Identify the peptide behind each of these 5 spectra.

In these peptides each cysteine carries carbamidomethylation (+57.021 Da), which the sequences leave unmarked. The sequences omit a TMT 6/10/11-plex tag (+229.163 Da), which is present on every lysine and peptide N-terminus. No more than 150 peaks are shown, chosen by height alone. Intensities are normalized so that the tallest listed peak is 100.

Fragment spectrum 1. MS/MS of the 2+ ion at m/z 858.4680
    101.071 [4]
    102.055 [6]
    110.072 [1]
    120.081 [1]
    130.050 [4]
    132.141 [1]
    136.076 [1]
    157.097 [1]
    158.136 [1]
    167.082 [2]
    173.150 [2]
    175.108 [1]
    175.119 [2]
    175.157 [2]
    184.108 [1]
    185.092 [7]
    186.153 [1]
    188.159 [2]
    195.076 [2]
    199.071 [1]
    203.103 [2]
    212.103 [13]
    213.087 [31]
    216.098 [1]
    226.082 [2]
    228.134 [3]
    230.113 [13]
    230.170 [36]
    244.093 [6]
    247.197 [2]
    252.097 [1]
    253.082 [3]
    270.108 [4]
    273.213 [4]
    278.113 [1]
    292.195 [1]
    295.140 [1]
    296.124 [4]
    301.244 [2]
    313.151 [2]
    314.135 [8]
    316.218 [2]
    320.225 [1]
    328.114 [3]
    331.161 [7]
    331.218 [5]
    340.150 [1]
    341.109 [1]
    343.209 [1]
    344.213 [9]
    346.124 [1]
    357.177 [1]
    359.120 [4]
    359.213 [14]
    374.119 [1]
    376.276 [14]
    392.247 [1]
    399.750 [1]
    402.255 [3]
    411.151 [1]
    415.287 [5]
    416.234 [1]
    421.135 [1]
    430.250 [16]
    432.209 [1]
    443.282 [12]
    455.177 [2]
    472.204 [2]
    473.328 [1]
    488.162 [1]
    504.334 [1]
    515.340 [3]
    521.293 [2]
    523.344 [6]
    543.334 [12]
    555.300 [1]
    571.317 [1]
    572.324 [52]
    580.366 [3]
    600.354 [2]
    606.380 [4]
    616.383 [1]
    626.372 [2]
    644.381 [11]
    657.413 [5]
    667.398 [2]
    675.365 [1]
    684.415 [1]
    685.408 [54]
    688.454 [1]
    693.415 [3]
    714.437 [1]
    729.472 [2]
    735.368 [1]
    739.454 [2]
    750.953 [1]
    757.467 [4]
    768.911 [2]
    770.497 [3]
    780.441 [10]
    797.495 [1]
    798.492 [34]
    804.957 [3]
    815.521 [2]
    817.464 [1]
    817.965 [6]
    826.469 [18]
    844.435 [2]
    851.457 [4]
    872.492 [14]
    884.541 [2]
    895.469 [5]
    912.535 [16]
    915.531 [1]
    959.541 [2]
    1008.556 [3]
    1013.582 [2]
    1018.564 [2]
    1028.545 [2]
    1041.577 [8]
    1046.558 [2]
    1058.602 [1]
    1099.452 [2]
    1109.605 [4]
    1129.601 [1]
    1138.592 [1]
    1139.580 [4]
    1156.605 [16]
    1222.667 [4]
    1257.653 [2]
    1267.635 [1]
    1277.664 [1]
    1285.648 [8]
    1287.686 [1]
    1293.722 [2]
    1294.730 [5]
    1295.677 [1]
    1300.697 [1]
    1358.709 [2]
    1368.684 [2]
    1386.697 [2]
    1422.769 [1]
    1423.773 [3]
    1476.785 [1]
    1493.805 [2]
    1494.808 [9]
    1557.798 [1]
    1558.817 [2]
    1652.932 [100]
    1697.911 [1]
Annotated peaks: 376.28 -> y1 +K | 523.34 -> y2 +F | 359.21 -> b1 +E | 430.25 -> b2 +A | 543.33 -> b3 +L | 644.38 -> b4 +T | 757.47 -> b5 +I | 872.49 -> b6 +D | 1046.56 -> b8 +SS | 606.38 -> y3-CH4SO | 693.42 -> y4-CH4SO | 780.44 -> y5-CH4SO | 895.47 -> y6-CH4SO | 1008.56 -> y7-CH4SO | 1109.61 -> y8-CH4SO | 1293.72 -> y10-CH4SO | 626.37 -> b4-H2O | 739.45 -> b5-H2O | 1028.55 -> b8-H2O | 1129.60 -> b9-CH4SO | 331.22 -> a1 | 402.26 -> a2 | 515.34 -> a3 | 616.38 -> a4 | 729.47 -> a5 | 1018.56 -> a8 | 826.47 -> p-CH4SO++ | 102.06 -> immonium E | 120.08 -> immonium F | 230.17 -> whole tag
Assignment: EALTIDSSM[+15.9949]FK [99%]
Mass error: -0.2 ppm
Explained intensity: 26%
Neutral mass: 1714.921 Da

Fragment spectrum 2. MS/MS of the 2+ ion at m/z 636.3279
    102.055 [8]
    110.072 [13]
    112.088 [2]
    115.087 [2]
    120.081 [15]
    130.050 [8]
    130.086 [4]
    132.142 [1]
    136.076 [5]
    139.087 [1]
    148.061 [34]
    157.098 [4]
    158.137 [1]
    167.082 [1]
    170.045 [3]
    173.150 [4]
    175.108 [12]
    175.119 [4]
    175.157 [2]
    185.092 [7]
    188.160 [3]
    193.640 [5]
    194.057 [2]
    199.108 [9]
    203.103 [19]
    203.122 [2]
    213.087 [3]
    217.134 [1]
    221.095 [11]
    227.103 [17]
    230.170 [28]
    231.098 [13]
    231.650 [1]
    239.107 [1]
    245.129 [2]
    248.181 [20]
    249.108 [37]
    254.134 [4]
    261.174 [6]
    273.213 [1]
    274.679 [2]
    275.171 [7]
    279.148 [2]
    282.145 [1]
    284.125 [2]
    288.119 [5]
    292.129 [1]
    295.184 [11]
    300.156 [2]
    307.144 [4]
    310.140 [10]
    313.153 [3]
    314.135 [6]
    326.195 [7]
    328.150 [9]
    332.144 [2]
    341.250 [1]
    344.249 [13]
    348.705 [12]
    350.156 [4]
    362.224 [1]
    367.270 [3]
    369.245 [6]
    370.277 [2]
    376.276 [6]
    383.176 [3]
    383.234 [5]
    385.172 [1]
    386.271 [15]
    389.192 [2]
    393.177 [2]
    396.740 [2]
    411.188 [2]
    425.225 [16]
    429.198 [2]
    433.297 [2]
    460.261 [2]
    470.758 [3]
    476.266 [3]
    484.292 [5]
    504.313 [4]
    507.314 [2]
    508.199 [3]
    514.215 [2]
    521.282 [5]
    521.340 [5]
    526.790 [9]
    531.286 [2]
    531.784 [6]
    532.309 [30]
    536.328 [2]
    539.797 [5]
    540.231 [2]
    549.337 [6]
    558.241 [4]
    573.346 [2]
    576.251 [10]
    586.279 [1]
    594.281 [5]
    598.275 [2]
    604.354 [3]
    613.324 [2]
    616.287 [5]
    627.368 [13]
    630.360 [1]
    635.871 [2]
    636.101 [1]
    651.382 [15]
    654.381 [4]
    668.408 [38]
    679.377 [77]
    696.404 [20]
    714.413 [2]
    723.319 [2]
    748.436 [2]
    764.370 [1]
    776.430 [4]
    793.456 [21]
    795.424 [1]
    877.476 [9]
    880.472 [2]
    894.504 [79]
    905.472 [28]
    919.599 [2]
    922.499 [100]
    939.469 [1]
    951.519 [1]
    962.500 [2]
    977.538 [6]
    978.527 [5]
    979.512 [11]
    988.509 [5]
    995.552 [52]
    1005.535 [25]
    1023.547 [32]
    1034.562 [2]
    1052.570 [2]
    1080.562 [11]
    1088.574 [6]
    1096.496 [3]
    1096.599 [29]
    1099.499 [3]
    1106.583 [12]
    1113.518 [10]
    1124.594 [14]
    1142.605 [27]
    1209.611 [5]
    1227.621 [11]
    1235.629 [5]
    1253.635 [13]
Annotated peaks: 148.06 -> y1 +E | 249.11 -> y2 +T | 350.16 -> y3 +T | 576.25 -> y5 +PE | 723.32 -> y6 +F | 386.27 -> b1 +R | 549.34 -> b2 +Y | 696.40 -> b3 +F | 793.46 -> b4 +P | 922.50 -> b5 +E | 1023.55 -> b6 +T | 1124.59 -> b7 +T | 130.05 -> y1-H2O | 231.10 -> y2-H2O | 332.14 -> y3-H2O | 558.24 -> y5-H2O | 532.31 -> b2-NH3 | 679.38 -> b3-NH3 | 776.43 -> b4-NH3 | 905.47 -> b5-NH3 | 1005.54 -> b6-H2O | 1106.58 -> b7-H2O | 521.34 -> a2 | 668.41 -> a3 | 894.50 -> a5 | 995.55 -> a6 | 1096.60 -> a7 | 175.11 -> int TT-CO | 185.09 -> int TT-H2O | 199.11 -> int PE-CO | 203.10 -> int TT | 217.13 -> int FP-CO | 227.10 -> int PE | 245.13 -> int FP | 310.14 -> int PET-H2O | 328.15 -> int PET | 429.20 -> int PETT | 102.06 -> immonium E | 112.09 -> immonium R-NH3 | 120.08 -> immonium F | 136.08 -> immonium Y | 230.17 -> whole tag
Assignment: RYFPETTE [99%]
Mass error: +1.2 ppm
Explained intensity: 63%
Neutral mass: 1270.641 Da

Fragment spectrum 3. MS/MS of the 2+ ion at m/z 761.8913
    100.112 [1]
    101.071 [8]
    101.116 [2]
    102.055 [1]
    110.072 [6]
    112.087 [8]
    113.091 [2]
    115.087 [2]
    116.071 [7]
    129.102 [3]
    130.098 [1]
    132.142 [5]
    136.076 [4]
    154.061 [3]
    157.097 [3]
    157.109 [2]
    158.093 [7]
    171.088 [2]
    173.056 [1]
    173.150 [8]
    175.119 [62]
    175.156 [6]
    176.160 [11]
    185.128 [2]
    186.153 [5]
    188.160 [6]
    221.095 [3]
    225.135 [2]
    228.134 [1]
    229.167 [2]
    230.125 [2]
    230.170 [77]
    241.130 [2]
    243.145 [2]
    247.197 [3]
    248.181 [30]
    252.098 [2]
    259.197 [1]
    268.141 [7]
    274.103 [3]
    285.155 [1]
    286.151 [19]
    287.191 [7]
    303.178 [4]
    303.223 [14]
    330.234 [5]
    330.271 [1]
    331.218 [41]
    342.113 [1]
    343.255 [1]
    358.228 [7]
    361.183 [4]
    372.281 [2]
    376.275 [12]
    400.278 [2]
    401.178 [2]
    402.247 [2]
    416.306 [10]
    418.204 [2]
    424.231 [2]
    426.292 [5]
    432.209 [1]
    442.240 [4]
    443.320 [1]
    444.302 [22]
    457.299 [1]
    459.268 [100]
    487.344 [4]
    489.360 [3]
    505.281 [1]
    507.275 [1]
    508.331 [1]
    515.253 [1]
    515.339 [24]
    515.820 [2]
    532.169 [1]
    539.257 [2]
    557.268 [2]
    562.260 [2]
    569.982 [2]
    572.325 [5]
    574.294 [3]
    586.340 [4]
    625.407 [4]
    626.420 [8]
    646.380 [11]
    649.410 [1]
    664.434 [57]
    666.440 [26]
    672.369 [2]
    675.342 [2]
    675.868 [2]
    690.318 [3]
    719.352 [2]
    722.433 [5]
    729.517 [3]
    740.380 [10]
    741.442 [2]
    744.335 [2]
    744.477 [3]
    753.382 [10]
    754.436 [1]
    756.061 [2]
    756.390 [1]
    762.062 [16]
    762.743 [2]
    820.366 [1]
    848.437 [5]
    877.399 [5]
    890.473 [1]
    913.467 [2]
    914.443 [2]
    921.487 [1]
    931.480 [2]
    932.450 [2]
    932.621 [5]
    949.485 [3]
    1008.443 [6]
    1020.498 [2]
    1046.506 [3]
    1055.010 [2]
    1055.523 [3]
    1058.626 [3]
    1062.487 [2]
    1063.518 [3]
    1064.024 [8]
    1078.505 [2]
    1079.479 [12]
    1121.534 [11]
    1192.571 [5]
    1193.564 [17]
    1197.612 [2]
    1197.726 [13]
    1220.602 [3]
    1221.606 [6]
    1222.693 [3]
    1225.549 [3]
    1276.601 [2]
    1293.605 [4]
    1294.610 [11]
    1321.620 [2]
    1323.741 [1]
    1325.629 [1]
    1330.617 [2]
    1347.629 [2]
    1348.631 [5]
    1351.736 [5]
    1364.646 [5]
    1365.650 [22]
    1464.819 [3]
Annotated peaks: 175.12 -> y1 +R | 303.18 -> y2 +Q | 402.25 -> y3 +V | 459.27 -> y4 +G | 574.29 -> y5 +D | 675.34 -> y6 +T | 877.40 -> y8 +DS | 1008.44 -> y9 +M | 1079.48 -> y10 +A | 1192.57 -> y11 +I | 331.22 -> b1 +T | 444.30 -> b2 +I | 515.34 -> b3 +A | 646.38 -> b4 +M | 848.44 -> b6 +DS | 949.49 -> b7 +T | 1121.53 -> b9 +DG | 1220.60 -> b10 +V | 157.11 -> y1-H2O | 158.09 -> y1-NH3 | 286.15 -> y2-NH3 | 442.24 -> y4-NH3 | 557.27 -> y5-NH3 | 426.29 -> b2-H2O | 931.48 -> b7-H2O | 1046.51 -> b8-H2O | 303.22 -> a1 | 416.31 -> a2 | 487.34 -> a3 | 921.49 -> a7 | 753.38 -> p-NH3++ | 129.10 -> int GV-CO | 157.10 -> int GV | 173.06 -> int DG | 185.13 -> int IA | 228.13 -> int VQ | 274.10 -> int TDG | 285.16 -> int GVQ | 101.07 -> immonium Q | 112.09 -> immonium R-NH3 | 230.17 -> whole tag | 113.09 -> immonium R-NH3 isotope
Assignment: TIAMDSTDGVQR [99%]
Mass error: +1.3 ppm
Explained intensity: 51%
Neutral mass: 1521.768 Da

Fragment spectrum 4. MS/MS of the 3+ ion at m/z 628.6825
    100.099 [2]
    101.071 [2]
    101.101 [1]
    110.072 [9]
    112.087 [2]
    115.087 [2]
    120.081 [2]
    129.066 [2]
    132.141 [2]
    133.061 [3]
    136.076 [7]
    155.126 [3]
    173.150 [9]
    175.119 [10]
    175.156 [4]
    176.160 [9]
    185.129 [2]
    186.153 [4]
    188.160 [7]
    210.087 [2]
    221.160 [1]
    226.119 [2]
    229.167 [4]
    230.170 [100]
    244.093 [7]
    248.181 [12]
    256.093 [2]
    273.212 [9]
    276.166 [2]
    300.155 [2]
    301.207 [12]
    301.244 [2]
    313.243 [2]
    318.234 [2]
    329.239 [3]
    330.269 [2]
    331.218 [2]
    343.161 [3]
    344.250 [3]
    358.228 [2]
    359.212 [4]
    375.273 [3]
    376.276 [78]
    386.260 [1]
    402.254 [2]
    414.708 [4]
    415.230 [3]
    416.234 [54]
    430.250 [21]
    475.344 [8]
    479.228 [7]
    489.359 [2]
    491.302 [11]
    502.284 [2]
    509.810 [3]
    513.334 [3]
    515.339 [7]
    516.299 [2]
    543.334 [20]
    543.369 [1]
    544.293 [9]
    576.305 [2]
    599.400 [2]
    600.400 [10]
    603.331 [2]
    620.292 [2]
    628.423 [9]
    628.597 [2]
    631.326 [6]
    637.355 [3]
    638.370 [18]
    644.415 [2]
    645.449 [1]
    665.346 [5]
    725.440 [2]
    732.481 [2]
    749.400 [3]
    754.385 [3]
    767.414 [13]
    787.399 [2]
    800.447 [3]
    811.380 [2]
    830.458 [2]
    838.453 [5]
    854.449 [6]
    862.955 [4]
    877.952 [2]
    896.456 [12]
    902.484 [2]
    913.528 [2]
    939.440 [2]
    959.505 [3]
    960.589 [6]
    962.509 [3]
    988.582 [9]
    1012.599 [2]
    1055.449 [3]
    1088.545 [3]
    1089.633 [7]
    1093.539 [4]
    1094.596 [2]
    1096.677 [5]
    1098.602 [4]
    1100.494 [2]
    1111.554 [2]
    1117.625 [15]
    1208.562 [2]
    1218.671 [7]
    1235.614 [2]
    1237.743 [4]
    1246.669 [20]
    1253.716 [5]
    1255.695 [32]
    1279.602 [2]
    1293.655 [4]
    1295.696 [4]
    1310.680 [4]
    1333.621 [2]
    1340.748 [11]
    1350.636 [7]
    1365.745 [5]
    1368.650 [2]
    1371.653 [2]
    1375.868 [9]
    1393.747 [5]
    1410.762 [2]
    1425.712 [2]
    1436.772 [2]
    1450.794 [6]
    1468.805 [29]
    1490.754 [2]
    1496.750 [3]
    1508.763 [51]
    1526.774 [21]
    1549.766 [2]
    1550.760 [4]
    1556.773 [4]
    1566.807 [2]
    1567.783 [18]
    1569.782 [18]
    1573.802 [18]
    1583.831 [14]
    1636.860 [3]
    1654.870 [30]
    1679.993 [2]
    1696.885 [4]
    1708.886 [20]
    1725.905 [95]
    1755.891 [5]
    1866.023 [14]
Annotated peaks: 376.28 -> y1 +K | 491.30 -> y2 +D | 638.37 -> y3 +F | 767.41 -> y4 +E | 896.46 -> y5 +E | 1253.72 -> y6 +K | 1340.75 -> y7 +S | 1468.81 -> y8 +Q | 1583.83 -> y9 +D | 301.21 -> b1 +A | 416.23 -> b2 +D | 544.29 -> b3 +Q | 631.33 -> b4 +S | 988.58 -> b5 +K | 1117.63 -> b6 +E | 1246.67 -> b7 +E | 1393.75 -> b8 +F | 1508.76 -> b9 +D | 749.40 -> y4-H2O | 1450.79 -> y8-H2O | 1566.81 -> y9-NH3 | 1490.75 -> b9-H2O | 273.21 -> a1 | 516.30 -> a3 | 603.33 -> a4 | 960.59 -> a5 | 1089.63 -> a6 | 1218.67 -> a7 | 1365.75 -> a8 | 101.07 -> immonium Q | 120.08 -> immonium F | 230.17 -> whole tag
Assignment: ADQSKEEFDK [99%]
Mass error: +0.6 ppm
Explained intensity: 44%
Neutral mass: 1883.026 Da

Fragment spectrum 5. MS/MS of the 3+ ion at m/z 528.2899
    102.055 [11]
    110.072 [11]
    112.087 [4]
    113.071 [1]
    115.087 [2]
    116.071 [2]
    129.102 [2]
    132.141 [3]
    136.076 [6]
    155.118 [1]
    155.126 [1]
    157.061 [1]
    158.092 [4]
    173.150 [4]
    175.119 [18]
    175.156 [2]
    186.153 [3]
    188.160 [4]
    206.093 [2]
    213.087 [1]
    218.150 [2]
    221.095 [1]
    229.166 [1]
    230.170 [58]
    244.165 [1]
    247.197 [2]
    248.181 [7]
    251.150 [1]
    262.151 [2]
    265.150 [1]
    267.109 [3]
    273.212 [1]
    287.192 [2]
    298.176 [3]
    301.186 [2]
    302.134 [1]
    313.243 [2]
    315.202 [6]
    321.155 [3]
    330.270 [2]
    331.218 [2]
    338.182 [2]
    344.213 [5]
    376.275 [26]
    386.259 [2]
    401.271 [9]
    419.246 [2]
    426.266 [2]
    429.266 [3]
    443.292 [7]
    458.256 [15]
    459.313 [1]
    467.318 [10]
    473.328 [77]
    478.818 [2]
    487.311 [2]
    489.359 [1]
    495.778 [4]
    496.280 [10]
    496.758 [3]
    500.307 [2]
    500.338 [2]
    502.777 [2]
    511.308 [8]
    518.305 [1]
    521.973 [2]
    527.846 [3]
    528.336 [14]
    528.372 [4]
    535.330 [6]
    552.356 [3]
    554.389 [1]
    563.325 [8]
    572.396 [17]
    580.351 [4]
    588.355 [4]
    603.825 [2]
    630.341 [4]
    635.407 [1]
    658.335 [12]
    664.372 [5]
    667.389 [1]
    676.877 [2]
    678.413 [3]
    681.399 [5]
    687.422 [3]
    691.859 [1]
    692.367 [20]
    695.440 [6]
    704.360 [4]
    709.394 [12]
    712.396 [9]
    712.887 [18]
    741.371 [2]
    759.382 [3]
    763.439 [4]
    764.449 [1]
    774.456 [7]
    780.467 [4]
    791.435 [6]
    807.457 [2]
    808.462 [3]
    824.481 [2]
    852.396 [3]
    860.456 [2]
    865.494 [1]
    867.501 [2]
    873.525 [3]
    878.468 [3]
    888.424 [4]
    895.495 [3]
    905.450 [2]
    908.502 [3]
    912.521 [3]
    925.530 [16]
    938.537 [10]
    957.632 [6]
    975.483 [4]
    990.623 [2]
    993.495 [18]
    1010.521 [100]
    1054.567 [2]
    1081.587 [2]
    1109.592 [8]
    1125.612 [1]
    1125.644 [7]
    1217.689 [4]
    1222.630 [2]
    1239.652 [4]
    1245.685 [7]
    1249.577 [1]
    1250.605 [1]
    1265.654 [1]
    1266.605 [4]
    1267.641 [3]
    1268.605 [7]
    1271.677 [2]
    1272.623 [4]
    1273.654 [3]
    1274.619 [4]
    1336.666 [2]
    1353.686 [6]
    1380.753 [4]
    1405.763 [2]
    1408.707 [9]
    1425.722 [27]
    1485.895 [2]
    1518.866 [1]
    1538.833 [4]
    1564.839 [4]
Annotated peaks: 175.12 -> y1 +R | 338.18 -> y2 +Y | 695.44 -> y3 +K | 824.48 -> y4 +E | 925.53 -> y5 +T | 1054.57 -> y6 +E | 1125.61 -> y7 +A | 1239.65 -> y8 +N | 344.21 -> b1 +N | 458.26 -> b2 +N | 658.34 -> b4 +AE | 759.38 -> b5 +T | 888.42 -> b6 +E | 1245.69 -> b7 +K | 158.09 -> y1-NH3 | 321.16 -> y2-NH3 | 678.41 -> y3-NH3 | 807.46 -> y4-NH3 | 908.50 -> y5-NH3 | 1222.63 -> y8-NH3 | 741.37 -> b5-H2O | 630.34 -> a4 | 1217.69 -> a7 | 102.06 -> immonium E | 112.09 -> immonium R-NH3 | 136.08 -> immonium Y | 230.17 -> whole tag
Assignment: NNAETEKYR [90%]
Mass error: -2.4 ppm
Explained intensity: 22%
Neutral mass: 1581.848 Da

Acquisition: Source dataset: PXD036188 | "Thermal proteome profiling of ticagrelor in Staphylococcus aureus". The analysed material came from Staphylococcus aureus. Cells or lysate treated with ticagrelor doses, heated across a temperature range; soluble protein collected, processed by modified SP3, trypsin-digested, TMT-labelled, analysed by shotgun LC-MS/MS on a Q Exactive Orbitrap. Proteins were proteolysed with trypsin. Data acquired on Q Exactive.